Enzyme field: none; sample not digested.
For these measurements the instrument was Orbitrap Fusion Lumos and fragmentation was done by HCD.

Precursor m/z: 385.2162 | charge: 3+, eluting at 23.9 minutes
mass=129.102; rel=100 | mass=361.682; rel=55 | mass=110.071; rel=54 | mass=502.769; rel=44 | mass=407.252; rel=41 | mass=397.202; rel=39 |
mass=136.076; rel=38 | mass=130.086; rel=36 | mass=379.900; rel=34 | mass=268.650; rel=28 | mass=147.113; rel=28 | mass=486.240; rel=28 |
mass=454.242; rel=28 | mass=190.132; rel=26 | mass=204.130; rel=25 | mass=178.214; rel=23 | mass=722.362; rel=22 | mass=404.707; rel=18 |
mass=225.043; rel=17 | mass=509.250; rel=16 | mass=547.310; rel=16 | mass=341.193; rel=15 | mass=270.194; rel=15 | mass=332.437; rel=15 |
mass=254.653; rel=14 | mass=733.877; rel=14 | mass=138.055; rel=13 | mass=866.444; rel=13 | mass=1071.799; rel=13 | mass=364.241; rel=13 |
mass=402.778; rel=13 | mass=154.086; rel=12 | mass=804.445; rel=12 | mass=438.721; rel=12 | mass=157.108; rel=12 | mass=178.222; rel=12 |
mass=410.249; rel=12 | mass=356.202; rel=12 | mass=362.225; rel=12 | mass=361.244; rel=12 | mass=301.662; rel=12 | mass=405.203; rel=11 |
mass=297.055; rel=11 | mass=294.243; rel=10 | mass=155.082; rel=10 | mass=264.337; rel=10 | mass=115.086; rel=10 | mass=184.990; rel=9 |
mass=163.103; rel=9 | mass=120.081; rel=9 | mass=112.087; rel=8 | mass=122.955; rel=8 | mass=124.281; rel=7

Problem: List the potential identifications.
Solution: RLHEADATLK
Confidence in the match: confident, 99%
Alternative assignments: -

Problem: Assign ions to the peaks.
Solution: y1 147.113, y3 361.244, y5 547.310, b2 270.194, b3 407.252, b3^2 204.130, b4^2 268.650, b6 722.362, b6^2 361.682, b7^2 397.202, y1-H2O 129.102, y1-NH3 130.086, y8-H2O 866.444, b8-H2O^2 438.721, H immonium 110.071, R-NH3 immonium 112.087

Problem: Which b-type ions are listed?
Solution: b2, b3, b4, b6 and b7.

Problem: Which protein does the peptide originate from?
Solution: Golgin subfamily A member 5 (GOLGA5, Q8TBA6), residues 353 to 362.

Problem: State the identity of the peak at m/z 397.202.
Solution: The annotation at m/z 397.202 is b7^2, which stands for the first 7 residues (RLHEADA), charge 2+.

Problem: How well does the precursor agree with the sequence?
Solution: By calculation the m/z is 385.2157, which means an error of +1.4 ppm.